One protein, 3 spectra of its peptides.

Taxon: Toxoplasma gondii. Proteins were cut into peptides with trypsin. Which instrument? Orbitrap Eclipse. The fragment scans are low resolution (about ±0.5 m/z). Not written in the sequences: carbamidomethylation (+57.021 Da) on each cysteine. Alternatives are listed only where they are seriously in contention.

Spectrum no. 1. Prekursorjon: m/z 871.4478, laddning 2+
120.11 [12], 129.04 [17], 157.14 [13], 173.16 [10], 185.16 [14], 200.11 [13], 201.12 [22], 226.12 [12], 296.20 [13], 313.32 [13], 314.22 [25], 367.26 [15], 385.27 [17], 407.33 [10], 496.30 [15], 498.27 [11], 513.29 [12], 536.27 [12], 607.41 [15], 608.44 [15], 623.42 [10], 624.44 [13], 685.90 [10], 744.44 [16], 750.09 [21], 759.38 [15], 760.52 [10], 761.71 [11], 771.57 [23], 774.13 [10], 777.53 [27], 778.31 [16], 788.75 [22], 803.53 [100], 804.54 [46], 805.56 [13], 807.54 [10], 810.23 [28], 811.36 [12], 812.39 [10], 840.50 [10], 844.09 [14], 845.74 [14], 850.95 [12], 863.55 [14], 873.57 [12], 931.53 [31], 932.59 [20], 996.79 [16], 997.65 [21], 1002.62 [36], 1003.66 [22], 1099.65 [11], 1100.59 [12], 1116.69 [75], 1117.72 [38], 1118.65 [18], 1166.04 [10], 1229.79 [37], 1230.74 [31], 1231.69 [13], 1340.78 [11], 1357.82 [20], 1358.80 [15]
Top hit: EALAQLNAQPVAEMTR
Reliability: 0.99
Interpreted peaks: [(407.33, "y3"), (536.27, "y4"), (607.41, "y5"), (803.53, "y7"), (931.53, "y8"), (1002.62, "y9"), (1116.69, "y10"), (1229.79, "y11"), (1357.82, "y12"), (771.57, "y14^2+"), (201.12, "b2"), (314.22, "b3"), (385.27, "b4"), (513.29, "b5"), (157.14, "y1-18"), (1099.65, "y10-17"), (1340.78, "y12-17"), (296.20, "b3-18"), (367.26, "b4-18"), (496.30, "b5-17"), (173.16, "a2"), (804.54, "y7 13C"), (932.59, "y8 13C"), (1003.66, "y9 13C"), (1117.72, "y10 13C"), (1230.74, "y11 13C"), (1358.80, "y12 13C")]

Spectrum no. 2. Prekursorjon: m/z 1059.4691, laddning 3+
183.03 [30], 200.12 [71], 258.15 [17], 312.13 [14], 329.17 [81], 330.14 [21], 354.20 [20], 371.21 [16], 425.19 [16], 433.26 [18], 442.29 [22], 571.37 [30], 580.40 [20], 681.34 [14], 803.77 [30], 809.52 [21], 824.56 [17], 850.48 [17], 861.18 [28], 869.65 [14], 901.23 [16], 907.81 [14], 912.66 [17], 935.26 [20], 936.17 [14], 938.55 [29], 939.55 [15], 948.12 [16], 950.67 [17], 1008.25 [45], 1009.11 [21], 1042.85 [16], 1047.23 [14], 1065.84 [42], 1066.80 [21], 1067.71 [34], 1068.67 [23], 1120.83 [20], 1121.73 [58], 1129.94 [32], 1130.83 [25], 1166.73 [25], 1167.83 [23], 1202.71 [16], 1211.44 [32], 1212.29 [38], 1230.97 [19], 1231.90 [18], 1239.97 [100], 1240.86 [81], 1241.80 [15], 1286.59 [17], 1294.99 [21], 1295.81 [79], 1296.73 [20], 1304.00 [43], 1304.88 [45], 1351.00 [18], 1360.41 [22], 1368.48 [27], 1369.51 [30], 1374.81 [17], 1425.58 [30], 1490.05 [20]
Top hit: AQELEQGYQDFFDACAHVEEQTFNTAK
Reliability: 0.99
Interpreted peaks: [(433.26, "y4"), (580.40, "y5"), (809.52, "y7"), (938.55, "y8"), (1067.71, "y9"), (1166.73, "y10"), (1374.81, "y12"), (803.77, "y14^2+"), (861.18, "y15^2+"), (1008.25, "y17^2+"), (1065.84, "y18^2+"), (1129.94, "y19^2+"), (1211.44, "y20^2+"), (1239.97, "y21^2+"), (869.65, "y22^3+"), (1368.48, "y23^2+"), (912.66, "y23^3+"), (200.12, "b2"), (329.17, "b3"), (442.29, "b4"), (571.37, "b5"), (1286.59, "y11-17"), (312.13, "b3-17"), (681.34, "y6 or b6-18"), (1304.00, "y22^2+ or y11"), (939.55, "y8 13C"), (1068.67, "y9 13C"), (1167.83, "y10 13C")]

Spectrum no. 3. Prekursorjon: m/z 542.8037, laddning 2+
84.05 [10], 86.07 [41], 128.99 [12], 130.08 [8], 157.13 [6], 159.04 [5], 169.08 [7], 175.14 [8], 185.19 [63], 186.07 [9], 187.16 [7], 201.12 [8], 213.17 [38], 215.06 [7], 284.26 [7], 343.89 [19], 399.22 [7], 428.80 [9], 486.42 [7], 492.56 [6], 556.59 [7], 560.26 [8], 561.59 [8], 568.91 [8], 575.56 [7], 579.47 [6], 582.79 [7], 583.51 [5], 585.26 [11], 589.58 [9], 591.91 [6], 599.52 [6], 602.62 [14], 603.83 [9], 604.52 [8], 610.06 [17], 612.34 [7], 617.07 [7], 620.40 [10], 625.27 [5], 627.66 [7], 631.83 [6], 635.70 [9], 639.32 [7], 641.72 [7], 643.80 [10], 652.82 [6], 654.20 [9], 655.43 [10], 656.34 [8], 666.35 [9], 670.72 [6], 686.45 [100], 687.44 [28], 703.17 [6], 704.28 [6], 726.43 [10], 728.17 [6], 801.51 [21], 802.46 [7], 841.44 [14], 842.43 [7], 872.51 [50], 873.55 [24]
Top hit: VLADPATLER
Reliability: 0.98
Interpreted peaks: [(175.14, "y1"), (686.45, "y6"), (343.89, "y6^2+"), (801.51, "y7"), (872.51, "y8"), (213.17, "b2"), (284.26, "b3"), (157.13, "y1-18"), (185.19, "a2"), (86.07, "immonium L/I"), (687.44, "y6 13C"), (802.46, "y7 13C"), (873.55, "y8 13C")]

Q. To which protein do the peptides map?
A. Uncharacterized protein (TGME49_289540, S8EZZ7).

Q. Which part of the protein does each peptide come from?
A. AQELEQGYQDFFDACAHVEEQTFNTAK (525-551), EALAQLNAQPVAEMTR (614-629), VLADPATLER (668-677).

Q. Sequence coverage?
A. In residues: 53 of 937, or 6%.